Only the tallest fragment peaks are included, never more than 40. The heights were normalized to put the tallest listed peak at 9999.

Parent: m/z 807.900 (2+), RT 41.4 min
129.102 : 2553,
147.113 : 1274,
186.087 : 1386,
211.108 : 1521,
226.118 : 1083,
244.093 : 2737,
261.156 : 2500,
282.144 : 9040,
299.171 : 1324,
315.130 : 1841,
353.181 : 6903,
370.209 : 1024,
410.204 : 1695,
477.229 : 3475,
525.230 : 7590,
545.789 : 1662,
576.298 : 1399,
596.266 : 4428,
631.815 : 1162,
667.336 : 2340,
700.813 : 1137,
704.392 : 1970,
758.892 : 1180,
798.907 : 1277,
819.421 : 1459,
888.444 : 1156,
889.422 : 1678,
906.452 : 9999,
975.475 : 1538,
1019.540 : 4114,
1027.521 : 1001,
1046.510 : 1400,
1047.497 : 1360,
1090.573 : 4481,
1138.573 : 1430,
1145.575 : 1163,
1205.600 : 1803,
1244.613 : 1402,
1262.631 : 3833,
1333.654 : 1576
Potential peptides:
1. LN[Ammonia-loss]AAGDAISDKVSENK | more likely than not
Observed mass: 1613.785 Da
Fragment annotation: 906.452 y8; 282.144 b3; 525.230 b6; 353.181 b4; 1090.573 y10; 596.266 b7; 1019.540 y9; 1262.631 y12; 477.229 y4; 244.093 int EN; 129.102 y1-H2O; 261.156 y2; 667.336 y13++; 704.392 y6; 315.130 int AAGD; 1205.600 y11; 410.204 b5; 889.422 y8-NH3; 545.789 y10++; 1333.654 y13; 211.108 b2; 819.421 y7; 1138.573 b12; 1244.613 y12-H2O; 576.298 y5; 147.113 y1; 631.815 y12++; 888.444 y8-H2O

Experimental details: This one is from Sordaria macrospora. Conditions of this sample: strain: R19027 (wild type); genotype: wild type; genome: PRJNA391581; material: mycelium; time: 7 days; medium: BMM liquid medium; method: trypsin digestion, pH 8. Cleaved with trypsin.